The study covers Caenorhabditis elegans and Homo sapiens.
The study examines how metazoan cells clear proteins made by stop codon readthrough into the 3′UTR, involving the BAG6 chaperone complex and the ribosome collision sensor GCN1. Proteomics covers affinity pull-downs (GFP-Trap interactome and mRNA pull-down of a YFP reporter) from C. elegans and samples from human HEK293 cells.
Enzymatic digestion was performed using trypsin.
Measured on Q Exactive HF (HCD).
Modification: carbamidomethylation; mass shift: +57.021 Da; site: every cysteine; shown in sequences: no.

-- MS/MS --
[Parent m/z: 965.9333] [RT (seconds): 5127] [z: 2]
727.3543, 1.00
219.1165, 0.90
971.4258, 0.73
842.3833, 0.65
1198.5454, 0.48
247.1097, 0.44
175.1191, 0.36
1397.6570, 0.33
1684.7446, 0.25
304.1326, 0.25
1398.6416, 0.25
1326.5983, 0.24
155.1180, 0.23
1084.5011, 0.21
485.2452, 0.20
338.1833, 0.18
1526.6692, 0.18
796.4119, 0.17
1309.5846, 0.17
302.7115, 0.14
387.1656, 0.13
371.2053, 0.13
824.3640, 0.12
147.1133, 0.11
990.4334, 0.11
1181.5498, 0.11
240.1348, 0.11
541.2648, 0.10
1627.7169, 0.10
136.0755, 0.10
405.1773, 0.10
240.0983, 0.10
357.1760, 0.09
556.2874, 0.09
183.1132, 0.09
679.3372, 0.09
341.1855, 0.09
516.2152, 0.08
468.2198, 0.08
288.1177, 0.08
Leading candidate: M[+15.9949]VGTEAQNIEN[+0.9840]GNAFYR
Probability correct: 0.99
Mods: oxidation on M1 and deamidation on N11
Formula: C81H123N23O30S
Error: -0.3 ppm
Taxon: Caenorhabditis elegans
Precursor neutral mass: 1929.852 Da
Peak identities: {"136.0755": "imm Y", "175.1191": "y1", "183.1132": "b2-CH4SO", "219.1165": "a2", "240.1348": "b3-CH4SO", "247.1097": "b2", "288.1177": "int GTE", "304.1326": "b3", "338.1833": "y2", "357.1760": "int NIE", "387.1656": "b4-H2O", "405.1773": "b4", "468.2198": "y3-NH3", "485.2452": "y3", "516.2152": "b5-H2O", "556.2874": "y4", "727.3543": "y6", "842.3833": "y7", "971.4258": "y8", "1084.5011": "y9", "1198.5454": "y10", "1309.5846": "y11-NH3", "1326.5983": "y11", "1397.6570": "y12", "1526.6692": "y13", "1627.7169": "y14", "1684.7446": "y15"}